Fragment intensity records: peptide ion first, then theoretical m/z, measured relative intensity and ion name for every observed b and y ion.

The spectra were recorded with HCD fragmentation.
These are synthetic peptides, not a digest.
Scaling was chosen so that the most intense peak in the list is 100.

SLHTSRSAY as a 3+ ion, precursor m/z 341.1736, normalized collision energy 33
182.081 | 100.0 y1
201.123 | 70.5 b2
338.182 | 21.4 b3
341.685 | 29.9 b6²⁺
385.201 | 22.1 b7²⁺
411.199 | 8.8 y7²⁺
583.283 | 12.4 y5
684.331 | 53.3 y6

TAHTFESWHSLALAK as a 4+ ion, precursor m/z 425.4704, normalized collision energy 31
147.113 | 100.0 y1
173.092 | 5.1 b2
218.150 | 92.7 y2
310.151 | 58.3 b3
331.234 | 40.7 y3
344.158 | 5.6 b6²⁺
370.227 | 55.7 y7²⁺
402.271 | 53.1 y4
411.199 | 23.7 b4
463.266 | 12.3 y8²⁺
506.782 | 22.8 y9²⁺
509.597 | 19.2 y13³⁺
515.355 | 20.7 y5
549.244 | 10.6 b9²⁺
558.267 | 17.7 b5
571.304 | 12.4 y10²⁺
592.760 | 17.4 b10²⁺
602.387 | 94.7 y6
644.838 | 7.1 y11²⁺
649.302 | 7.3 b11²⁺
684.820 | 6.0 b12²⁺
695.362 | 21.4 y12²⁺
739.446 | 72.9 y7
774.342 | 7.3 b7
925.525 | 5.1 y8
1012.557 | 7.7 y9
1141.600 | 7.1 y10

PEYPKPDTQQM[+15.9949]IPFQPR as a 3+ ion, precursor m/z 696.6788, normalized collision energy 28
175.119 | 0.7 y1
227.103 | 31.3 b2
272.172 | 7.8 y2
322.679 | 15.8 y5²⁺
379.221 | 1.6 y6²⁺
390.166 | 16.5 b3
400.230 | 3.2 y3
516.768 | 2.1 y8²⁺
528.753 | 3.2 b9²⁺
547.299 | 4.7 y4
592.783 | 13.3 b10²⁺
615.314 | 4.0 b5
644.352 | 100.0 y5
666.300 | 27.0 b11²⁺
722.842 | 5.3 b12²⁺
737.361 | 6.7 y12²⁺
757.436 | 16.8 y6
771.369 | 0.7 b13²⁺
801.409 | 3.0 y13²⁺
827.393 | 2.3 b7
849.935 | 16.3 y14²⁺
904.471 | 11.2 y7
928.441 | 1.9 b8
931.467 | 14.7 y15²⁺
995.988 | 4.3 y16²⁺
1032.530 | 5.6 y8
1056.500 | 7.7 b9
1184.558 | 2.8 b10
1331.594 | 2.2 b11
1444.678 | 2.0 b12
1473.715 | 2.7 y12

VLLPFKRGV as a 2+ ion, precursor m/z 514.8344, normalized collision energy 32
118.086 | 4.4 y1
175.108 | 0.9 y2
213.160 | 51.5 b2
326.244 | 3.0 b3
331.209 | 1.3 y3
352.216 | 43.9 y6²⁺
408.758 | 24.4 y7²⁺
459.304 | 4.9 y4
606.372 | 10.1 y5
703.425 | 100.0 y6
816.509 | 22.9 y7
929.593 | 4.7 y8

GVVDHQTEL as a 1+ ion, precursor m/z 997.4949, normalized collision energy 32
132.102 | 5.5 y1
490.251 | 12.4 y4
508.251 | 84.8 b5
627.310 | 34.3 y5
636.310 | 100.0 b6
737.358 | 39.8 b7
742.337 | 18.6 y6
841.405 | 9.7 y7
866.400 | 34.1 b8

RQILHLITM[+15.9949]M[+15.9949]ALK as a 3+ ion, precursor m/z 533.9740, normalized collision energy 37
147.113 | 32.0 y1
260.197 | 13.0 y2
285.167 | 4.1 b2
324.701 | 97.0 b5²⁺
331.234 | 4.5 y3
381.243 | 33.6 b6²⁺
398.251 | 19.2 b3
437.785 | 15.9 b7²⁺
478.269 | 3.2 y4
488.309 | 13.8 b8²⁺
511.335 | 100.0 b4
561.826 | 16.0 b9²⁺
635.344 | 6.4 b10²⁺
648.394 | 66.9 b5
670.862 | 4.2 b11²⁺
726.352 | 12.7 y6
761.478 | 9.5 b6
839.437 | 12.1 y7
874.562 | 7.7 b7
952.521 | 4.5 y8

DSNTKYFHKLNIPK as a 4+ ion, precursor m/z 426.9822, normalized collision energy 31
122.586 | 1.5 y2²⁺
147.113 | 27.3 y1
203.066 | 14.0 b2
244.166 | 100.0 y2
283.848 | 3.9 y7³⁺
317.109 | 1.6 b3
332.871 | 3.0 y8³⁺
356.739 | 10.2 y6²⁺
357.250 | 8.8 y3
387.226 | 8.8 y9³⁺
418.157 | 3.1 b4
425.269 | 48.0 y7²⁺
429.924 | 6.9 y10³⁺
463.606 | 23.5 y11³⁺
471.293 | 8.5 y4
498.803 | 16.3 y8²⁺
501.621 | 29.4 y12³⁺
530.631 | 33.1 y13³⁺
561.272 | 1.8 b9²⁺
580.335 | 29.4 y9²⁺
584.377 | 17.9 y5
617.814 | 3.0 b10²⁺
644.382 | 19.4 y10²⁺
674.836 | 4.2 b11²⁺
694.906 | 17.7 y11²⁺
712.472 | 17.0 y6
731.378 | 2.2 b12²⁺
849.531 | 3.7 y7
996.599 | 1.5 y8

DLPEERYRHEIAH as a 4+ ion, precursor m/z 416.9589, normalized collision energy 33
156.077 | 51.0 y1
227.114 | 5.2 y2
229.118 | 6.3 b2
303.653 | 1.3 y5²⁺
326.171 | 0.1 b3
340.198 | 1.2 y3
361.193 | 1.0 y8³⁺
381.704 | 0.2 y6²⁺
404.207 | 9.7 y9³⁺
447.222 | 7.5 y10³⁺
463.236 | 1.0 y7²⁺
469.241 | 0.9 y4
479.573 | 100.0 y11³⁺
480.241 | 28.8 b11³⁺
517.267 | 0.5 y12³⁺
598.794 | 0.3 b9²⁺
605.807 | 12.7 y9²⁺
606.299 | 8.9 y5
670.329 | 1.3 y10²⁺

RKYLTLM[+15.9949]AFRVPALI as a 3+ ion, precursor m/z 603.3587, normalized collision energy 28
132.102 | 27.7 y1
245.186 | 15.6 y2
388.245 | 2.0 b6²⁺
413.276 | 5.0 y4
461.763 | 3.0 b7²⁺
648.866 | 5.1 b10²⁺
662.398 | 1.9 b5
698.400 | 16.6 b11²⁺
775.482 | 2.4 b6
782.445 | 100.0 b13²⁺
815.514 | 4.4 y7
838.987 | 93.0 b14²⁺
886.551 | 6.1 y8
1033.586 | 3.5 y9